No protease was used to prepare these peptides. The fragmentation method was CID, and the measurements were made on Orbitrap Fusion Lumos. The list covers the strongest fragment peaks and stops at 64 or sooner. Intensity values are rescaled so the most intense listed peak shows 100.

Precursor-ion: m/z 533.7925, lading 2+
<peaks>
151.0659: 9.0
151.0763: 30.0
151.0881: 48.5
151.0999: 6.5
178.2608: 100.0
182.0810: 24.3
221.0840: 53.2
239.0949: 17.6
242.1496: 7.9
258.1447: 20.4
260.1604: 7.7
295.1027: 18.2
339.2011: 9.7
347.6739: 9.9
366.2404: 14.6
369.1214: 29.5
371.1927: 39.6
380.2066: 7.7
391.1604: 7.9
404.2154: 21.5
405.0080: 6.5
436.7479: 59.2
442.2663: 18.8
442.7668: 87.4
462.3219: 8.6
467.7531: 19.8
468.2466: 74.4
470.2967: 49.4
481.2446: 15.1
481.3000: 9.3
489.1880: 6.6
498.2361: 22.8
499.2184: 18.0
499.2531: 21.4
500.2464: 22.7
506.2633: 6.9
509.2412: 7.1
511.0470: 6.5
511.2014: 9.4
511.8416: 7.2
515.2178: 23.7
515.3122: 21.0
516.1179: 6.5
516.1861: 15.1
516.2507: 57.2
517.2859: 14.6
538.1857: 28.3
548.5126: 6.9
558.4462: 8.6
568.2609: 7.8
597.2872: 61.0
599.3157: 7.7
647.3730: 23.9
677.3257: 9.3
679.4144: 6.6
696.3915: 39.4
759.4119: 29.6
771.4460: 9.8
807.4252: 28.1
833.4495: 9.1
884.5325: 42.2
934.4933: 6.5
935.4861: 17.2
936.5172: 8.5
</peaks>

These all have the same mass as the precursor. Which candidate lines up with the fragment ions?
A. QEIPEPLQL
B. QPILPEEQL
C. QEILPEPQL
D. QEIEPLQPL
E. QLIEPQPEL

A, QEIPEPLQL.

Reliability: near certain, 99%
Annotated peaks:
| m/z | ion |
|---|---|
| 260.16 | y(2) |
| 470.30 | y(4) |
| 696.39 | y(6) |
| 371.19 | b(3) |
| 468.25 | b(4) |
| 597.29 | b(5) |
| 807.43 | b(7) |
| 935.49 | b(8) |
| 242.15 | y(2)-18 |
| 339.20 | internal PLQ |